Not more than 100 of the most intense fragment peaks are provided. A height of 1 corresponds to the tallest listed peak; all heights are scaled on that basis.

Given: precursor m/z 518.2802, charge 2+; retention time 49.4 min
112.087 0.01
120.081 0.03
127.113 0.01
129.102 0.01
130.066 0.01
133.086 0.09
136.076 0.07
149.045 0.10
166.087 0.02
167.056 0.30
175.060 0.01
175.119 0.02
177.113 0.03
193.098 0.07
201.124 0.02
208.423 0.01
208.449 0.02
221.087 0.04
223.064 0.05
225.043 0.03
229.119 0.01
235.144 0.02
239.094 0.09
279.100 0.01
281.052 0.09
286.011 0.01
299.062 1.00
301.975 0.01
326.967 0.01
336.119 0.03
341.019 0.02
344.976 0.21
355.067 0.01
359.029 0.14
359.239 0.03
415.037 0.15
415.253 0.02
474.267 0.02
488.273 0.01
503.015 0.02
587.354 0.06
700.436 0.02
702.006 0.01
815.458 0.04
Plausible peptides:
#1 GYDILDLAR [probable, 90%]
Modifications: none
Formula: C46H74N12O15
Monoisotopic mass: 1034.5397 Da
Mass error: +6.0 ppm
Explained intensity: 13%
Bonds covered: 6 of 8
Order not shown by the fragments: G1-Y2, L7-A8
What each peak is: 112.087 (imm. R-NH3), 136.076 (imm. Y), 175.119 (y1), 193.098 (a2), 336.119 (b3), 359.239 (y3), 474.267 (y4), 587.354 (y5), 700.436 (y6), 815.458 (y7)

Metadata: Digestion enzyme: trypsin. Instrument used: Q Exactive. Fragmentation used: HCD.